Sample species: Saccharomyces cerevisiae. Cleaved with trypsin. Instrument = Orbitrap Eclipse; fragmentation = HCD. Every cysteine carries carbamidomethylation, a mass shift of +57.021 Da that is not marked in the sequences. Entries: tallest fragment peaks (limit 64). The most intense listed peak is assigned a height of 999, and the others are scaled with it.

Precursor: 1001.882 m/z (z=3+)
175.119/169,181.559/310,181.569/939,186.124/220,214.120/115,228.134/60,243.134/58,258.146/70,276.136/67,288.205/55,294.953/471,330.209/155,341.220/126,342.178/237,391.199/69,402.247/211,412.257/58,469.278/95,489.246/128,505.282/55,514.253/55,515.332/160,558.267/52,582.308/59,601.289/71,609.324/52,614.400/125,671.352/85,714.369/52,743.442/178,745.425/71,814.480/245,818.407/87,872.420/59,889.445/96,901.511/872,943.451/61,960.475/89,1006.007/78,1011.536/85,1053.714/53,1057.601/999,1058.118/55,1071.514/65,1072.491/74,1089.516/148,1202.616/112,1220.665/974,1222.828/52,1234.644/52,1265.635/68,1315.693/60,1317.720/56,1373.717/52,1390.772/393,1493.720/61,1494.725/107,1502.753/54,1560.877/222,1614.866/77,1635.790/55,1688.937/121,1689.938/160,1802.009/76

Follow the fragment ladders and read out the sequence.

Precursor neutral mass is 3002.624 Da (m/z 1001.882, charge state 3+).

y ladder from the C-terminus, baseline water + proton = 19.018:
y1 175.119: +156.101 = R
y2 288.205: +113.086 = L/I
y3 402.247: +114.042 = N
y4 515.332: +113.085 = L/I
y5 614.400: +99.068 = V
y6 743.442: +129.042 = E
y7 814.480: +71.038 = A
y8 901.511: +87.031 = S
y(n) 1057.601: +156.090 = possibly R, or G + V (order not shown)
y(n) 1220.665: +163.064 = Y
y(n) 1390.772: +170.107 = possibly A + V, or G + L/I (order not shown)
y(n) 1560.877: +170.105 = possibly A + V, or G + L/I (order not shown)
y(n) 1688.937: +128.060 = Q
y(n) 1802.009: +113.072 = L/I
Subtracting the last y ion from MH+: 1201.62 = unidentified residues

b ladder, read from the N-terminal end, beginning with a proton (1.007):
b2 214.120: +213.113 = possibly G + R, or N + V (order not shown)
b3 342.178: +128.058 = Q
b4 489.246: +147.068 = F
b(n) 818.407: +329.161 = unidentified residues
b(n) 889.445: +71.038 = A
b(n) 960.475: +71.030 = A
b(n) 1089.516: +129.041 = E
b(n) 1202.616: +113.100 = L/I
b(n) 1315.693: +113.077 = L/I

Sequence with mass gaps: {213.113}QF{329.161}AAELLQ{170.105}{170.107}Y{156.090}SAEVLNLR. L stands for leucine or isoleucine, which have the same mass.

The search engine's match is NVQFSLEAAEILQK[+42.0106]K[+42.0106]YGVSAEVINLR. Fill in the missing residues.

Gap 213.113 -> NV (213.111)
Gap 329.161 -> SLE (329.159)
Gap 170.105 -> K[+42.0106] (170.106)
Gap 170.107 -> K[+42.0106] (170.106)
Gap 156.090 -> GV (156.090)
The whole peptide comes to 3002.608 Da, against 3002.624 measured.

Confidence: 0.90
Labelled peaks: 175.119 [y1]; 186.124 [a2]; 214.120 [b2]; 228.134 [VQ internal]; 243.134 [LE internal]; 258.146 [VSA internal]; 276.136 [QF internal]; 288.205 [y2]; 341.220 [K[+42.0106]K[+42.0106] internal]; 342.178 [b3]; 391.199 [K[+42.0106]YG internal]; 402.247 [y3]; 412.257 [LQK[+42.0106] internal]; 469.278 [QK[+42.0106]K[+42.0106] internal]; 489.246 [b4]; 515.332 [y4]; 558.267 [b5-H2O]; 614.400 [y5]; 671.352 [b6-H2O]; 743.442 [y6]; 814.480 [y7]; 818.407 [b7]; 872.420 [b8-NH3]; 889.445 [b8]; 901.511 [y8]; 943.451 [b9-NH3]; 960.475 [b9]; 1057.601 [y10]; 1071.514 [b10-H2O]; 1072.491 [b10-NH3]; 1089.516 [b10]; 1202.616 [b11]; 1220.665 [y11]; 1315.693 [b12]; 1390.772 [y12]; 1560.877 [y13]; 1688.937 [y14]; 1689.938 [y14 isotope]; 1802.009 [y15]